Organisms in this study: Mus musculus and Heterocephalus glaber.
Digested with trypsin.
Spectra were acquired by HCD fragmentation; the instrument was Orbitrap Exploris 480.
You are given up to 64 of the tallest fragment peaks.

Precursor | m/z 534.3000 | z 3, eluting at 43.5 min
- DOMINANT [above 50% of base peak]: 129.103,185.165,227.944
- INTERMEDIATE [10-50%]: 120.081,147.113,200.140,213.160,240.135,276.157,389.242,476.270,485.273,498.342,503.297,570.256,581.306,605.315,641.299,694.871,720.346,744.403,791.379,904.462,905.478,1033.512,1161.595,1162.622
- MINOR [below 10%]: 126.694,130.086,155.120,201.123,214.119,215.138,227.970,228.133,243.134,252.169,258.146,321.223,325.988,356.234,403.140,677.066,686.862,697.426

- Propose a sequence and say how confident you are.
  LVNLKELADESLEK
Assignment confidence: firm, 99%

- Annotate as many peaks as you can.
  y1 at 147.113, y2 at 276.157, y3 at 389.242, y4 at 476.270, y5 at 605.315, y6 at 720.346, y7 at 791.379, y8 at 904.462, y9 at 1033.512, y10 at 1161.595, y10(2+) at 581.306, y12(2+) at 694.871, y13(2+) at 744.403, b2 at 213.160, b6 at 697.426, y1-H2O at 129.103, y1-NH3 at 130.086, y2-H2O at 258.146, a2 at 185.165, internal NL-CO at 200.140, internal SL at 201.123, internal VN at 214.119, internal EL-CO at 215.138, internal NL at 228.133, internal EL at 243.134, internal NLKE at 485.273

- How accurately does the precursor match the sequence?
  Referenced to the computed m/z of 534.2979, the error is +3.9 ppm.

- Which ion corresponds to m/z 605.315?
  m/z 605.315 is assigned as y5, that is, the last 5 residues (ESLEK), charge 1+.

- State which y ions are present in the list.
  y1, y2, y3, y4, y5, y6, y7, y8, y9, y10, y12 and y13.

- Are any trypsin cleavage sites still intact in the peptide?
  Yes; the enzyme missed 1, after K5.